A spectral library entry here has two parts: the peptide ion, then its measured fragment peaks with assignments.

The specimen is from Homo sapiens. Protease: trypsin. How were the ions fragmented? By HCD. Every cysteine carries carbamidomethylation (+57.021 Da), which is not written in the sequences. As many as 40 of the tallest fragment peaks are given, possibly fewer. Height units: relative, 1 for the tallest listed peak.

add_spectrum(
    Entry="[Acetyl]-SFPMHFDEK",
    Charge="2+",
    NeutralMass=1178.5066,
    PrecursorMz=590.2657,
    data=[(110.073, 0.15, "Imm-H"), (120.082, 1.00, "Imm-F"), (129.103, 0.21, "y1-H2O"), (130.087, 0.07, "y1-NH3"), (136.077, 0.08), (147.114, 0.11, "y1"), (153.103, 0.05), (159.093, 0.09), (170.062, 0.05), (173.130, 0.11), (201.107, 0.08), (240.137, 0.06), (258.146, 0.29, "y2-H2O"), (259.110, 0.10, "b2-H2O"), (272.174, 0.06), (276.157, 0.27, "y2"), (285.137, 0.05, "int. HF"), (338.163, 0.05, "y5(2+)"), (366.163, 0.09, "int. PMH"), (374.175, 0.06, "b3"), (391.185, 0.06, "y3"), (400.165, 0.11, "int. HFD"), (444.173, 0.05), (452.209, 0.35, "y7(2+)"), (513.232, 0.05, "int. FPMH"), (525.740, 0.08, "y8(2+)"), (538.255, 0.15, "y4"), (592.820, 0.07), (628.259, 0.24, "int. PMHFD"), (642.272, 0.05, "b5"), (657.339, 0.07), (675.314, 0.28, "y5"), (721.862, 0.16), (757.304, 0.09, "int. PMHFDE"), (775.322, 0.08), (785.913, 0.19), (806.353, 0.16, "y6"), (903.410, 0.50, "y7"), (905.392, 0.14), (962.431, 0.04)]
)
How sure: 0.99

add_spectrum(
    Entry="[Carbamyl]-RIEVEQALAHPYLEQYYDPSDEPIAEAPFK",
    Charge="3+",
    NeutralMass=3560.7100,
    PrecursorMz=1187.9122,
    data=[(147.112, 0.16, "y1"), (217.132, 0.16, "int. PF-CO"), (245.126, 0.17, "int. PF"), (261.121, 0.25, "int. PY"), (294.179, 0.22, "y2"), (374.204, 0.19, "y3-NH3"), (391.231, 1.00, "y3"), (411.220, 0.16, "int. EPIA"), (429.158, 0.24, "int. PSDE"), (462.267, 0.57, "y4"), (503.246, 0.23, "int. PYLE"), (581.815, 0.16), (591.308, 0.19, "y5"), (595.812, 0.30, "b10(2+)"), (631.303, 0.18, "int. PYLEQ"), (662.346, 0.25, "y6"), (711.872, 0.21), (725.870, 0.28, "b12(2+)"), (782.412, 0.19, "b13(2+)"), (846.931, 0.28, "b14(2+)"), (869.440, 0.17, "b7"), (872.480, 0.50, "y8"), (910.407, 0.20), (910.961, 0.35, "b15(2+)"), (982.523, 0.23, "b8"), (992.492, 0.17, "b16(2+)"), (1001.524, 0.19, "y9"), (1025.567, 0.19, "a9"), (1036.534, 0.25, "b9-NH3"), (1053.561, 0.81, "b9"), (1072.453, 0.29), (1123.022, 0.29, "b18-NH3(2+)"), (1131.535, 0.41, "b18(2+)"), (1147.613, 0.17), (1162.621, 0.16, "a10"), (1173.591, 0.51, "b10-NH3"), (1190.618, 0.97, "b10"), (1300.631, 0.94, "y12"), (1415.660, 0.21, "y13"), (1578.719, 0.28, "y14")]
)
How sure: 0.99

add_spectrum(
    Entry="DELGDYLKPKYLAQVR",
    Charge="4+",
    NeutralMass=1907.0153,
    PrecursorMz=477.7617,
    data=[(120.081, 0.37), (129.103, 0.60), (136.076, 0.63, "Imm-Y"), (157.134, 0.27, "int. LA-CO"), (181.061, 0.31), (185.129, 0.31, "int. LA"), (197.129, 0.07), (199.072, 0.23), (199.181, 0.08), (217.082, 0.81, "a2"), (226.156, 0.20, "int. KP"), (245.077, 0.44, "b2"), (249.160, 0.17), (274.105, 0.08), (298.212, 0.20), (318.178, 0.15), (336.119, 0.31, "int. GDY"), (336.229, 0.21), (389.216, 0.33), (421.209, 0.08), (435.760, 0.09), (449.205, 0.15, "int. LGDY"), (454.974, 0.15), (473.285, 0.72, "y4"), (487.794, 0.22, "y8(2+)"), (517.272, 0.08), (517.628, 0.38, "y13(3+)"), (551.842, 0.32, "y9(2+)"), (555.325, 0.19, "y14(3+)"), (586.369, 0.44, "y5"), (604.309, 0.22), (608.383, 0.15, "y10(2+)"), (689.917, 0.37, "y11(2+)"), (747.430, 0.17, "y12(2+)"), (749.433, 0.30, "y6"), (751.373, 0.14), (775.940, 0.82, "y13(2+)"), (923.424, 0.16), (974.581, 1.00, "y8"), (1024.474, 0.20)]
)
How sure: 0.99

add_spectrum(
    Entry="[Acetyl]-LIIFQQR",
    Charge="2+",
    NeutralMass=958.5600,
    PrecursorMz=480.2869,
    data=[(110.071, 0.02), (120.081, 0.11, "Imm-F"), (128.107, 0.04, "a1"), (129.102, 0.03), (147.113, 0.02), (158.092, 0.02, "y1-NH3"), (175.118, 0.13, "y1"), (199.180, 0.19, "int. II-CO"), (201.124, 0.02), (212.440, 0.02), (213.993, 0.03), (227.176, 0.03, "int. II"), (233.165, 0.09), (269.185, 0.27, "b2"), (286.151, 0.04, "y2-NH3"), (303.177, 0.08, "y2"), (382.270, 0.02, "b3"), (396.201, 0.02), (414.210, 0.02, "y3-NH3"), (423.831, 0.02), (431.236, 0.21, "y3"), (435.958, 0.26), (441.846, 0.03), (443.806, 0.02), (454.971, 0.31), (455.961, 0.04), (461.338, 0.02), (464.966, 0.03), (465.953, 0.15), (476.266, 0.02), (490.959, 0.10), (497.834, 0.23), (542.003, 0.02), (544.251, 0.02), (561.279, 0.07, "y4-NH3"), (578.303, 1.00, "y4"), (628.841, 0.02), (674.361, 0.08, "y5-NH3"), (691.387, 0.83, "y5"), (804.473, 0.10, "y6")]
)
How sure: 0.99

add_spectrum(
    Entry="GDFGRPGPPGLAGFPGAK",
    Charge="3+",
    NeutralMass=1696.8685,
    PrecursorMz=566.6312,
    data=[(115.087, 0.05), (120.081, 0.92, "Imm-F"), (127.051, 0.29), (127.087, 0.07, "int. PG-CO"), (129.102, 0.14, "y1-H2O"), (130.087, 0.07, "y1-NH3"), (136.076, 0.12), (145.061, 0.06, "a2"), (147.113, 0.09, "y1"), (155.082, 0.29, "int. PG"), (172.108, 0.08), (173.056, 0.08, "b2"), (193.098, 0.09), (197.104, 0.05), (214.131, 0.05, "int. GR"), (218.150, 0.07, "y2"), (226.119, 0.18, "int. PGA"), (235.109, 0.05), (244.129, 0.06), (275.171, 0.07, "y3"), (296.151, 0.05), (324.146, 0.13), (354.214, 0.10, "y4-H2O"), (361.199, 0.17, "int. FGR"), (372.224, 1.00, "y4"), (515.279, 0.09), (519.293, 0.09, "y5"), (533.247, 0.11, "b5"), (576.315, 0.34, "y6"), (630.298, 0.05, "b6"), (647.352, 0.38, "y7"), (655.414, 0.07), (656.417, 0.09), (687.321, 0.18, "b7"), (760.435, 0.05, "y8"), (766.400, 0.10), (817.460, 0.10, "y9"), (914.510, 0.10, "y10"), (938.443, 0.07, "b10"), (1007.549, 0.05)]
)
How sure: 0.99

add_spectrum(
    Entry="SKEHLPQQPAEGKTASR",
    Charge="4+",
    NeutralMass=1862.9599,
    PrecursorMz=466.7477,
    data=[(101.071, 0.17, "Imm-Q"), (110.072, 0.37, "Imm-H"), (115.087, 0.21), (129.102, 1.00), (141.102, 0.22, "int. PA-CO"), (169.097, 0.26, "int. PA"), (175.120, 0.17, "y1"), (178.053, 0.29), (180.049, 0.08), (186.124, 0.19, "int. GK"), (198.123, 0.08, "b2-H2O"), (226.118, 0.41, "int. PQ"), (232.141, 0.09), (267.109, 0.16, "int. EH"), (333.189, 0.25, "y3"), (352.820, 0.47), (354.176, 0.22, "int. PQQ"), (361.025, 0.24), (363.024, 0.39), (416.223, 0.08, "y4-H2O"), (418.214, 0.08), (423.888, 0.16, "y12(3+)"), (433.087, 0.30), (434.235, 0.58, "y4"), (448.803, 0.16), (458.747, 0.49, "y9(2+)"), (482.235, 0.35, "b4"), (513.767, 0.18, "y10-H2O(2+)"), (514.265, 0.26, "b9-H2O(2+)"), (553.305, 0.17), (567.321, 0.08, "a5"), (578.296, 0.10, "b5-NH3"), (595.321, 0.32, "b5"), (617.807, 0.08), (619.351, 0.29, "y6"), (635.329, 0.23, "y12(2+)"), (695.333, 0.09), (748.395, 0.16, "y7"), (819.427, 0.10, "y8"), (916.475, 0.21, "y9")]
)
How sure: 0.99